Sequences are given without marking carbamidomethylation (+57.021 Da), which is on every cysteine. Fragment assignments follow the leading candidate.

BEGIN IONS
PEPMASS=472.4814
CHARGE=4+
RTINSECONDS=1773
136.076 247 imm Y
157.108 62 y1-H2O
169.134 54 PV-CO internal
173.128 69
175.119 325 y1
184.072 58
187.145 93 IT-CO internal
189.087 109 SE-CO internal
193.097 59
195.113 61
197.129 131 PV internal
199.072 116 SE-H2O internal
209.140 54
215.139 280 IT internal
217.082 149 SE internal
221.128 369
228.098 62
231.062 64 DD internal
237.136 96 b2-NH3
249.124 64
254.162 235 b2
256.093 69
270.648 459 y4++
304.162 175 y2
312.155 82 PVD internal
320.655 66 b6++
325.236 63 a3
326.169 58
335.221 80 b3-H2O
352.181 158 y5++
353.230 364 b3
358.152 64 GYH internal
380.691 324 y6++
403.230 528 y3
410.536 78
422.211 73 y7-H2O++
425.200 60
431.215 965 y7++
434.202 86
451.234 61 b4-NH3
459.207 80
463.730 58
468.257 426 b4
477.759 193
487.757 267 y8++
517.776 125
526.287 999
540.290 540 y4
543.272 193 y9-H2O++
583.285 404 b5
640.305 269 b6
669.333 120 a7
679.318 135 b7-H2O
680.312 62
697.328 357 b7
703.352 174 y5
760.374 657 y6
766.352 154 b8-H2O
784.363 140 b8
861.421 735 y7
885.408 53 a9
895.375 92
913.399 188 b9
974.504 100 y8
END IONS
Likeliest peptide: RPVDDGGSEITGYHVER (0.99)
Mods: none; Elemental formula: C79H123N25O29; Calculated mass: 1885.8919 Da; Explained intensity: 79%; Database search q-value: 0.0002; Observed mass: 1885.896 Da

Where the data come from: This sample is of Sus scrofa domesticus origin. Sample conditions: material: decellularized heart extracellular matrix hydrogel. For digestion, trypsin was used. MS2 spectra: HCD, acquired on Q Exactive HF.